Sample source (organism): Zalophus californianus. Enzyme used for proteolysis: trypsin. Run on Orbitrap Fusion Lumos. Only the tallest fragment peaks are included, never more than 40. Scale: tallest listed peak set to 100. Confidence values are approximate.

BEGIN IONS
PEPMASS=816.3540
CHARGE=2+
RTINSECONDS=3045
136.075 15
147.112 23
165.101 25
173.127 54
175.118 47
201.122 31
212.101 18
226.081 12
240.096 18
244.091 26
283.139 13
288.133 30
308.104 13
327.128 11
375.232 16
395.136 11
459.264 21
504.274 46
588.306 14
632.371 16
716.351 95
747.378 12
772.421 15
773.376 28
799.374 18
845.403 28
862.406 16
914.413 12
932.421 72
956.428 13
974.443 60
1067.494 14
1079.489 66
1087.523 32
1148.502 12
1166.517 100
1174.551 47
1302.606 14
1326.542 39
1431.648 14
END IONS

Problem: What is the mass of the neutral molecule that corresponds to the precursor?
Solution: 1630.693 Da, i.e. (m/z − 1.00728) × 2.

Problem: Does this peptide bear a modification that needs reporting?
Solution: Yes, namely carbamidomethylation on C4.

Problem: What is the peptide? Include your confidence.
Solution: GTFC[Carbamidomethyl]SFDTPDETVR
Confidence: 0.99
Also possible: nothing close

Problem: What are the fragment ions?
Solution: 175.118 is y1, 288.133 is b3-H2O, 308.104 is int. FC[Carbamidomethyl], 375.232 is y3, 395.136 is int. FC[Carbamidomethyl]S, 504.274 is y4, 716.351 is y6, 914.413 is y8-H2O, 932.421 is y8, 1079.489 is y9, 1148.502 is y10-H2O, 1166.517 is y10, 1326.542 is y11
Looks chimeric with: SIEQSIEQEEGLNR, 2+, precursor 816.40. Ions: 201.122 is b2, 459.264 is y4, 588.306 is y5, 845.403 is y7, 974.443 is y8, 1087.523 is y9, 1174.551 is y10, 1431.648 is y12